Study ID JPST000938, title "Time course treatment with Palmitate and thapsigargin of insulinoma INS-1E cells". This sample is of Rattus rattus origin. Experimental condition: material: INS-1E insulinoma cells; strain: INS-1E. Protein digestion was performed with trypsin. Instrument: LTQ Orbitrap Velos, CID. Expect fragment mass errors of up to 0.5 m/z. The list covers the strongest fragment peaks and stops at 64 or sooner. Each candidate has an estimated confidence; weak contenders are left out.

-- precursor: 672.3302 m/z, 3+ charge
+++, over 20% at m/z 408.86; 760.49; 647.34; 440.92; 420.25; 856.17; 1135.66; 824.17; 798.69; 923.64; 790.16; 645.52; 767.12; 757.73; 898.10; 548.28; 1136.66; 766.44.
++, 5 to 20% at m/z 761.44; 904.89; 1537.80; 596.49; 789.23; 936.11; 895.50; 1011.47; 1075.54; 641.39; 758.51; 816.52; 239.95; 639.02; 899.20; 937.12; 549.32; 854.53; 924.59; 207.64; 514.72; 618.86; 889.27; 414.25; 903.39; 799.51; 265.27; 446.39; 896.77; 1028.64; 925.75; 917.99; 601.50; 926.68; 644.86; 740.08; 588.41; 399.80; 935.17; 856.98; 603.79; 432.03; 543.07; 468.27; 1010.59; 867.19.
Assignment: (itraq8)-DQVIYPDSAEDM(ox)RR
Reliability: 99%
Not ruled out: n/a
Chemical formula: C77[13C]7H135N24[15N]O30S
Calculated monoisotopic mass: 2013.9733 Da
Error: -2.2 ppm
Matched intensity: 38%
Protein match: ATP-binding cassette sub-family D member 1 (Abcd1, D3ZHR2)
Neutral mass: 2013.969 Da
Residues whose order the peaks leave open: V3-I4, P6-D7, S8-D11, M12-R14
What each peak is:
239.95  y3^2+
420.25  b1
440.92  y7^2+
548.28  b2
549.32  b2 isotope
647.34  b9^2+ or b3
760.49  b4
761.44  b4 isotope
798.69  y13^2+
923.64  b5
924.59  b5 isotope
1135.66  b7
1136.66  b7 isotope
1537.80  b11